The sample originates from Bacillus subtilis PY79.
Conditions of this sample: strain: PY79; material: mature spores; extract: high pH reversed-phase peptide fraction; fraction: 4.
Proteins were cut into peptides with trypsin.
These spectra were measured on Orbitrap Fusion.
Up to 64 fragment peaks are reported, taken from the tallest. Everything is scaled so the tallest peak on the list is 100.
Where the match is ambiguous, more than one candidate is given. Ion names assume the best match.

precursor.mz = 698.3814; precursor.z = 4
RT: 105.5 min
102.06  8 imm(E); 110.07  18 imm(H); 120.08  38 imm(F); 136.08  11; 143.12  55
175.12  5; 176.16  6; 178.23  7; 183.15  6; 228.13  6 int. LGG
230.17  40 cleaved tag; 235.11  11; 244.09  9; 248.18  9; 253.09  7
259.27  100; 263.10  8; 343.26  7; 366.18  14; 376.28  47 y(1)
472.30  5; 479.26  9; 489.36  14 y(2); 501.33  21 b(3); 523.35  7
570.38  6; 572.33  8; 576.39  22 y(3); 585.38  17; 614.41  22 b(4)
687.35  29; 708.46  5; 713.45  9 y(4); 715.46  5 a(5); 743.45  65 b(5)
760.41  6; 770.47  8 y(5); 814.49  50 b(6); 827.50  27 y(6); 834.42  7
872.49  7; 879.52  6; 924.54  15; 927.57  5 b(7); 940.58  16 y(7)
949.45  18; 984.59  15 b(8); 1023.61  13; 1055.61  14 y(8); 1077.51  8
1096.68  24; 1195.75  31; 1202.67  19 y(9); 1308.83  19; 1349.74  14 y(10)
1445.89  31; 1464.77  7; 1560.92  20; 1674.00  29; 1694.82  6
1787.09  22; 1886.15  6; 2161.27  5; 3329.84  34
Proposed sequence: [TMT6plex]-TLGIEAIGIDDNFFDLGGHSLK[TMT6plex]
How sure: 0.98
Mods: a TMT 6/10/11-plex tag on the N-terminus and a TMT 6/10/11-plex tag on K22 | Calculated monoisotopic mass: 2789.5005 Da | Precursor error: -1.4 ppm | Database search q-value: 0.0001 | Protein match: Surfactin synthase subunit 2 (srfAB, Q04747) | Species: Bacillus subtilis